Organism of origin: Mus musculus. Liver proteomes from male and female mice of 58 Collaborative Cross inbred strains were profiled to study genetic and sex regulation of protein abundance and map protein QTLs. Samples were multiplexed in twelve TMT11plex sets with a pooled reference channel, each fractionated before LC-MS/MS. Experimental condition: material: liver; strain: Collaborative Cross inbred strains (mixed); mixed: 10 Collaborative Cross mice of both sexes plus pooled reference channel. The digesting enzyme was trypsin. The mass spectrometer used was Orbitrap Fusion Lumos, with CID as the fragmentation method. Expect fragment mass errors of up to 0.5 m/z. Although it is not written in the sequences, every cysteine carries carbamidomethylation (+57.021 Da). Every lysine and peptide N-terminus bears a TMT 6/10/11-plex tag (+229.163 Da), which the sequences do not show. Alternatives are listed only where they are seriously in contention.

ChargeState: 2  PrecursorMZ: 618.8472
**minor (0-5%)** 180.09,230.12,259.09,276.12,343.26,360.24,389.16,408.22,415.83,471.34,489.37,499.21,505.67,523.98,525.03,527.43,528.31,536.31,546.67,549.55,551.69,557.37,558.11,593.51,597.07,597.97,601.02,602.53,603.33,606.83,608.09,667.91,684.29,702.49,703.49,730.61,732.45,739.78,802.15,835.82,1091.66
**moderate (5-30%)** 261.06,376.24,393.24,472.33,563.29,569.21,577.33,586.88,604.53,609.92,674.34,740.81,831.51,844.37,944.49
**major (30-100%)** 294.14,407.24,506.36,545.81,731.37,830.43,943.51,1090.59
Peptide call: YLGPAVLM(ox)Q, 99%
Calculated monoisotopic mass: 1235.6787 Da | Explained intensity: 69% | Bond coverage: 7 of 8 | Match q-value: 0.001 | Protein: Succinate dehydrogenase [ubiquinone] iron-sulfur subunit, mitochondrial (Sdhb, Q9CQA3) | Precursor neutral mass: 1235.680 Da | Order taken from the database: A5-V6
Explained peaks:
294.14 y2+ +M(ox)Q
407.24 y3+ +L
577.33 y5+ +AV
674.34 y6+ +P
731.37 y7+ +G
844.37 y8+ +L
393.24 b1+ +Y
563.29 b3+ +LG
830.43 b6+ +PAV
943.51 b7+ +L
1090.59 b8+ +M(ox)
276.12 y2-H2O+
389.16 y3-H2O+
703.49 a5+
506.36 b2+ or y4+
609.92 precursor-H2O++
408.22 y3+ iso1
732.45 y7+ iso1
831.51 b6+ iso1
944.49 b7+ iso1
1091.66 b8+ iso1